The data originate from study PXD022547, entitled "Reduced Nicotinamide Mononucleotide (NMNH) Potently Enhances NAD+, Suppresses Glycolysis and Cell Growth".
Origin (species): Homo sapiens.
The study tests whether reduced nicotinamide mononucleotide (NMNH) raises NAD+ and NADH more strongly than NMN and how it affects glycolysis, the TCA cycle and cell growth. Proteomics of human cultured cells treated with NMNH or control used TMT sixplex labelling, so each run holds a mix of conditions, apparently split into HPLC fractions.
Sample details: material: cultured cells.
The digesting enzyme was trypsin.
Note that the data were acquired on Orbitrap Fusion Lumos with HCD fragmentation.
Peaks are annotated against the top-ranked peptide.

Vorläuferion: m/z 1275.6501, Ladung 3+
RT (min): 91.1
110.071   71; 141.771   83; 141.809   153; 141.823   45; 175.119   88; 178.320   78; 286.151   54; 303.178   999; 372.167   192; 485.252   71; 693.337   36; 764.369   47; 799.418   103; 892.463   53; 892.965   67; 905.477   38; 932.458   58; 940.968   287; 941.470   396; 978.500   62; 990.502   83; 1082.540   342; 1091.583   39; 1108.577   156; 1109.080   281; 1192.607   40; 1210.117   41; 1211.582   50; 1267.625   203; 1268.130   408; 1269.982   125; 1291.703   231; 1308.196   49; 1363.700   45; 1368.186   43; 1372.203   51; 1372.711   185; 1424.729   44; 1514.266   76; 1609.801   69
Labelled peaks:
* 175.119 = y1+
* 303.178 = y2+
* 693.337 = y5+
* 764.369 = y6+
* 978.500 = y8+
* 1091.583 = y9+
* 1291.703 = y11+
* 1108.577 = y19++
* 1372.203 = y24++
* 372.167 = b3+
* 485.252 = b4+
* 799.418 = b7+
* 1082.540 = b10+
* 1211.582 = b11+
* 1609.801 = b15+
* 940.968 = b17++
* 990.502 = b18++
* 1210.117 = b22++
* 1267.625 = b23++
* 286.151 = y2-NH3+
* 1363.700 = y24-NH3++
* 932.458 = b17-NH3++
* 1269.982 = prec-NH3+++
* 110.071 = immonium H
* 941.470 = b17++ M+1
* 1109.080 = y19++ M+1
* 1268.130 = b23++ M+1
Rank 1: YAHLSARPADEIAVDRDVPWGVDSLITLAFQDQR (confidence 0.90)
Mods: none | Molecular formula: C170H262N48O53 | Precursor mass error: +0.1 ppm | Matched intensity: 83% | Protein match: Fascin (FSCN1, Q16658) | Precursor neutral mass: 3823.928 Da | Residues whose order the peaks leave open: Y1-H3, S5-R7, P8-D10, I12-D15, R16-D17, P19-V22, S24-L25, T27-L28, F30-D32